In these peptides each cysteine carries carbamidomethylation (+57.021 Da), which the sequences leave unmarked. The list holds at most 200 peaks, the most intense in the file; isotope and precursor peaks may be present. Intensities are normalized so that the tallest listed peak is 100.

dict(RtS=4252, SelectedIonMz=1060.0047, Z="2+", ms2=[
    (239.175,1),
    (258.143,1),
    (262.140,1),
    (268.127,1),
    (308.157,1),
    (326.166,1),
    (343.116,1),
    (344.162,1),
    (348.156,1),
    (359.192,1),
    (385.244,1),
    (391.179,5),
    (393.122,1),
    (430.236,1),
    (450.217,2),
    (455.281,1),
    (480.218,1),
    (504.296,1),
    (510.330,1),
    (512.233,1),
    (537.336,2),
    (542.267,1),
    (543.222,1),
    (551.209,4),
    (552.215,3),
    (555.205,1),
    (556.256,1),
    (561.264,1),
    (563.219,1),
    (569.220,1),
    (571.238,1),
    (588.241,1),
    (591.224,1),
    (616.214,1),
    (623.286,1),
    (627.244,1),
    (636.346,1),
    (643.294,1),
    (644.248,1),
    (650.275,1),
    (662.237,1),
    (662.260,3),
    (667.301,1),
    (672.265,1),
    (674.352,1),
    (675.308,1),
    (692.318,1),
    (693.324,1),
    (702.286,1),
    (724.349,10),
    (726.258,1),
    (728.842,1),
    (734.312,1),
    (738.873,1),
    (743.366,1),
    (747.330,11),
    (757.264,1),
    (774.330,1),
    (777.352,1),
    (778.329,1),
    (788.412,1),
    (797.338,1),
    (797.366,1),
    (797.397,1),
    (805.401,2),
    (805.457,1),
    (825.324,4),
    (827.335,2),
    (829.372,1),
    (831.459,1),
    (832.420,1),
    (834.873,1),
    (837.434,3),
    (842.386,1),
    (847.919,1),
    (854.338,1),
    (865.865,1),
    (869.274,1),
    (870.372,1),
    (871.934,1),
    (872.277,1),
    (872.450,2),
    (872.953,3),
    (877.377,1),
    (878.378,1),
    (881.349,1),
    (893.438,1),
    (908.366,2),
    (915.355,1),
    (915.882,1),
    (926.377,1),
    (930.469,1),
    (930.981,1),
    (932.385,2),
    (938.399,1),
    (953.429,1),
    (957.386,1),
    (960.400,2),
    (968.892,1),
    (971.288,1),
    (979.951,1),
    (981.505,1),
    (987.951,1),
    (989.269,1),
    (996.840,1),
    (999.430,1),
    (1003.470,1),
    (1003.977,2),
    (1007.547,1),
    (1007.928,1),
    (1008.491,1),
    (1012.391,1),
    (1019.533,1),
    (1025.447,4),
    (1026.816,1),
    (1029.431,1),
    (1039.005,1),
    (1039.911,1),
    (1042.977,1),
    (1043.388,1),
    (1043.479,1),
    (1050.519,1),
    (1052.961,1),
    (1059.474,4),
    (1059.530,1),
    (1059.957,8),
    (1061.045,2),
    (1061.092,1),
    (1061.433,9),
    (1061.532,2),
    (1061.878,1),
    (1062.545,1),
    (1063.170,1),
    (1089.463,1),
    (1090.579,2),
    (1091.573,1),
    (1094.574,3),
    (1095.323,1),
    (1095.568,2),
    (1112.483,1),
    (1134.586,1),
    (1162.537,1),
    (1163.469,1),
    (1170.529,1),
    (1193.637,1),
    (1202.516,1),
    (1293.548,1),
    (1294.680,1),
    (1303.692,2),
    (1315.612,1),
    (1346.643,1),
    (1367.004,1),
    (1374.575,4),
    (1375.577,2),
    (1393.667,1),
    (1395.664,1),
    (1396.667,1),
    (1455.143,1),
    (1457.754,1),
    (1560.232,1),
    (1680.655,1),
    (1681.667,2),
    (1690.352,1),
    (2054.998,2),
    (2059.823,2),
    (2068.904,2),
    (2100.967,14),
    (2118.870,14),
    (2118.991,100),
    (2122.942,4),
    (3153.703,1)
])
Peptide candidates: {"TSESDAAYTVSGLLPSTEYK": 0.90}
PTMs: none | Calculated mass: 2118.0005 Da | Error: -2.6 ppm | Bonds covered: 8 of 19 | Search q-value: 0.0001 | Neutral mass: 2117.995 Da
Fragment matches:
* 724.35 = y6
* 837.43 = y7
* 1007.55 = y9
* 1094.57 = y10
* 1193.64 = y11
* 1294.68 = y12
* 1457.75 = y13
* 591.22 = b6
* 662.26 = b7
* 825.32 = b8
* 926.38 = b9
* 1025.45 = b10
* 1112.48 = b11
* 1395.66 = b14
* 644.25 = b7-H2O
* 908.37 = b9-H2O
* 2118.99 = precursor
* 1095.57 = y10 M+1
* 1396.67 = b14 M+1

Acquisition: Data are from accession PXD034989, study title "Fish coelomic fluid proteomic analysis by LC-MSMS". Whole fluids stacked on NuPAGE gel and in-gel trypsin digested; HPLC fractions digested in solution. nanoLC on Aurora C18 column with 120 min (fluids) or 40 min (fractions) gradient, timsTOF Pro PASEF DDA. Proteins were proteolysed with trypsin. Acquisition instrument: timsTOF Pro.